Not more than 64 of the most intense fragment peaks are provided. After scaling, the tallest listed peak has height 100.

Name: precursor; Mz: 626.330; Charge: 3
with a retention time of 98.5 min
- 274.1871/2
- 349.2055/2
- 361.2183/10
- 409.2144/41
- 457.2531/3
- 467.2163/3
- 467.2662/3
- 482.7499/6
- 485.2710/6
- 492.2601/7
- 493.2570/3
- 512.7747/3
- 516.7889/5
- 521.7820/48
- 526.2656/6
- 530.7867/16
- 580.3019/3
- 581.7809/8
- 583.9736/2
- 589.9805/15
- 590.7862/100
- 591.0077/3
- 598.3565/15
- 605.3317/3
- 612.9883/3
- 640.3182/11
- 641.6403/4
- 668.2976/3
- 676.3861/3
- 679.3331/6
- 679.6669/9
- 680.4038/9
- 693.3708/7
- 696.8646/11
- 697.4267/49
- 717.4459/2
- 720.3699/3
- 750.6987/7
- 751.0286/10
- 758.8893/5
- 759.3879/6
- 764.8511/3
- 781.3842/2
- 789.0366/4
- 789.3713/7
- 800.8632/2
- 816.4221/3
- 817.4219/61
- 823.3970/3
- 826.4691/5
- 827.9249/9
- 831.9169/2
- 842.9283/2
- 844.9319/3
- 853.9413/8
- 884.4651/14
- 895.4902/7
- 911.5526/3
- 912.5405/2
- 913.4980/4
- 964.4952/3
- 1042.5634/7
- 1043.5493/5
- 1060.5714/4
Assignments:
274.19	y2
361.22	y3
492.26	y4
720.37	y6
817.42	y7
409.21	y7++
964.50	y8
482.75	y8++
526.27	y9++
590.79	y10++
640.32	y11++
696.86	y12++
853.94	y15++
485.27	b5
598.36	b6
697.43	b7
826.47	b8
913.50	b9
1060.57	b10
581.78	y10-H2O++
844.93	y15-H2O++
467.27	b5-H2O
680.40	b7-NH3
895.49	b9-H2O
1042.56	b10-H2O
1043.55	b10-NH3
First choice: AVNSLLVESFPDLMSVR - very high
Molecular formula: C83H137N21O26S
Calculated monoisotopic mass: 1875.9764 Da
Share of listed intensity explained: 63%
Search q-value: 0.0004

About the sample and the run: The protease here was trypsin. Mass spectrometer LTQ Orbitrap Velos, fragmentation CID.